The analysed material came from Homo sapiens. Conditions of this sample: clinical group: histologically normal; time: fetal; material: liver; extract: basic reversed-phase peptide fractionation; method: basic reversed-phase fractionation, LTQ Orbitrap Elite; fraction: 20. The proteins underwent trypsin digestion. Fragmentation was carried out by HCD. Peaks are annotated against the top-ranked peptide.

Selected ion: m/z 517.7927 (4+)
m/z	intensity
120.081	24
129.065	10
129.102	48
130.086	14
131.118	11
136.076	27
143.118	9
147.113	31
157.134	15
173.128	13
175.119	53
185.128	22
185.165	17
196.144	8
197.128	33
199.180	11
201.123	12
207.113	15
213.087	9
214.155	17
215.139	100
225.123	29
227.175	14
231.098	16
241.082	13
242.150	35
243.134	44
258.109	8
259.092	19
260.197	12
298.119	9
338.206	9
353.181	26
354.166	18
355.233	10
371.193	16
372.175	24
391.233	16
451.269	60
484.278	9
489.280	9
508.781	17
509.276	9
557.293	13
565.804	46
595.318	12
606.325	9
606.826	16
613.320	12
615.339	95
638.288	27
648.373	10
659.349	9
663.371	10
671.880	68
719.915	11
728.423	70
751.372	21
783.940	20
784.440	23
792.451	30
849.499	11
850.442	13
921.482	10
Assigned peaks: 175.119 y1 | 451.269 y7++ | 508.781 y8++ | 565.804 y9++ | 615.339 y10++ | 671.880 y11++ | 728.423 y12++ | 792.451 y13++ | 243.134 b2 | 372.175 b3 | 613.320 b5 | 557.293 y9-NH3++ | 606.826 y10-NH3++ | 663.371 y11-NH3++ | 719.915 y12-NH3++ | 783.940 y13-NH3++ | 225.123 b2-H2O | 354.166 b3-H2O | 215.139 a2 | 199.180 LI-CO internal | 214.155 LQ-CO internal | 227.175 LI internal | 231.098 EE-CO internal | 241.082 EE-H2O internal | 242.150 LQ internal | 259.092 EE internal | 353.181 ELQ-H2O internal | 355.233 LQL internal | 371.193 ELQ internal | 484.278 ELQL internal | 784.440 y13-NH3++ M+1
Peptide: IEELQLIVNDKSQNLRR - very high
Formula: C88H154N28O29 | Mass error: -0.9 ppm | Share of listed intensity explained: 65% | Bond coverage: 10 of 16 | Species: Homo sapiens | Precursor neutral mass: 2067.142 Da